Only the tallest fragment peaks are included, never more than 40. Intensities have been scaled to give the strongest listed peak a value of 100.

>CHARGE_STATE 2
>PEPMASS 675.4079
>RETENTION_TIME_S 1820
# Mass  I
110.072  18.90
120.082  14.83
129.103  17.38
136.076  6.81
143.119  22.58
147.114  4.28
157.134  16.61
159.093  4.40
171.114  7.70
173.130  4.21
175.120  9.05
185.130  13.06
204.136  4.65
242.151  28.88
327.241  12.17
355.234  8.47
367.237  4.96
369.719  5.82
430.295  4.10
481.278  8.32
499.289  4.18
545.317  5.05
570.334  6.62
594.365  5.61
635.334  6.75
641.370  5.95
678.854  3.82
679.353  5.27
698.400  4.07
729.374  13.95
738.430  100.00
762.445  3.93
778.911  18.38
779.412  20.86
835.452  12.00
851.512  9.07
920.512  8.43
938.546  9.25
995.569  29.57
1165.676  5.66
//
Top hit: ALGLGSLPAGPVAAR (prob. 0.90)
Formula: C60H104N18O17 | Bonds covered: 9 of 14 | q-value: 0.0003 | Observed mass: 1348.801 Da | Order not shown by the fragments: A1-L2, G10-A14
What each peak is:
* 738.430 = y8
* 995.569 = y11
* 242.151 = b3
* 143.119 = internal LG-CO
* 157.134 = a2
* 185.130 = b2
* 327.241 = a4
* 938.546 = y10
* 851.512 = y9
* 175.120 = y1
* 355.234 = b4
* 481.278 = b6-H2O
* 171.114 = internal LG
* 570.334 = y6
* 641.370 = y7
* 369.719 = y8(2+)
* 1165.676 = y13
* 594.365 = b7-H2O
* 499.289 = b6

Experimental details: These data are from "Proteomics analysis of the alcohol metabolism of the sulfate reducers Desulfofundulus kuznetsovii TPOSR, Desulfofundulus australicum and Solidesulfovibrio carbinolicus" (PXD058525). Recorded for this sample: material: cells; genotype: wild type; treatment: electron donor: methanol; dose: 20 mM; medium: sulfate basal medium with cobalt and vitamin B12; time: mid-exponential phase. Enzyme used for proteolysis: trypsin. Mass spectrometer Orbitrap Exploris 480, fragmentation HCD.